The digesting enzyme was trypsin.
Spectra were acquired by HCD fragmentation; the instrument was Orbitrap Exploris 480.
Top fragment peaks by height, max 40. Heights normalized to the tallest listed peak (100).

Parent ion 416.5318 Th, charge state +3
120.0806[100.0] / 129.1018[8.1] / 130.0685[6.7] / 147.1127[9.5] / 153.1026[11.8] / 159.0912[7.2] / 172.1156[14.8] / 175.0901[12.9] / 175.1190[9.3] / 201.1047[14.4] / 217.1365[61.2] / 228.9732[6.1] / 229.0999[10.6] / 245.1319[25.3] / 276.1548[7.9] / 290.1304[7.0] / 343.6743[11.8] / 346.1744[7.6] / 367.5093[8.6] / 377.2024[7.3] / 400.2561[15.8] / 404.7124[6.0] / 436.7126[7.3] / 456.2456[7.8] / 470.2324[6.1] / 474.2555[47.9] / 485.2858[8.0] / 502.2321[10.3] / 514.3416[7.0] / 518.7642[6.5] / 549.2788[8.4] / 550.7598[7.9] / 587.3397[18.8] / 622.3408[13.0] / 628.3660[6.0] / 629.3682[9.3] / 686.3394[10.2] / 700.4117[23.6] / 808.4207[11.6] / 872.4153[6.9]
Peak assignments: 175.1190 (y1 +R), 549.2788 (y4 +QM(+15.99)V), 686.3394 (y5 +H), 343.6743 (y5 2+), 872.4153 (y6 +W), 436.7126 (y6 2+), 502.2321 (y7 2+ +M), 550.7598 (y8 2+ +P), 367.5093 (y8 3+), 245.1319 (b2 +FP), 485.2858 (y4-CH4SO), 622.3408 (y5-CH4SO), 808.4207 (y6-CH4SO), 404.7124 (y6-CH4SO 2+), 470.2324 (y7-CH4SO 2+), 518.7642 (y8-CH4SO 2+), 217.1365 (a2), 201.1047 (internal PM-CO), 229.0999 (internal PM), 120.0806 (imm. F), 159.0912 (imm. W)
Possible peptides:
1. FPMWHQM(+15.99)VR | 99%
Modified residues: oxidation on M7; Monoisotopic mass: 1246.5740 Da; Precursor mass error: -0.3 ppm; Cleavages seen: 6 of 8; Precursor neutral mass: 1246.574 Da